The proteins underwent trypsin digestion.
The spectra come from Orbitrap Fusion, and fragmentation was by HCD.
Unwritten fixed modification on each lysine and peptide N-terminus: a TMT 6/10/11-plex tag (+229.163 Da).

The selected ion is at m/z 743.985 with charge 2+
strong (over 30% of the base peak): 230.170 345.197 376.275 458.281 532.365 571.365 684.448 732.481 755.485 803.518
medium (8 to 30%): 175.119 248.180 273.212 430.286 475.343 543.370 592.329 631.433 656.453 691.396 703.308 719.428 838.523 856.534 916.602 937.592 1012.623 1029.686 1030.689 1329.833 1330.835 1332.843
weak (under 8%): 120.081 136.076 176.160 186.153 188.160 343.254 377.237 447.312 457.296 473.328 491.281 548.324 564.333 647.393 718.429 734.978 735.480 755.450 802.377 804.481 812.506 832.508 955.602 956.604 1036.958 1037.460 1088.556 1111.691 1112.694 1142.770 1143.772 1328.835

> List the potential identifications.
DLLIATVGVK
Reliability: 99%
Alternative assignments: none

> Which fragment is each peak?
cleaved tag = 230.170, b1 = 345.197, y1 = 376.275, a2 = 430.286, b2 = 458.281, y2 = 475.343, y3 = 532.365, a3 = 543.370, b3 = 571.365, y4 = 631.433, a4 = 656.453, b4 = 684.448, y5 = 732.481, precursor-H2O++ = 734.978, b5 = 755.485, y6 = 803.518, b6-H2O = 838.523, b6 = 856.534, y7 = 916.602, b7-H2O = 937.592, b7 = 955.602, b8 = 1012.623, y8 = 1029.686, y8 isotope = 1030.689, b9 = 1111.691, b9 isotope = 1112.694, y9 = 1142.770, y9 isotope = 1143.772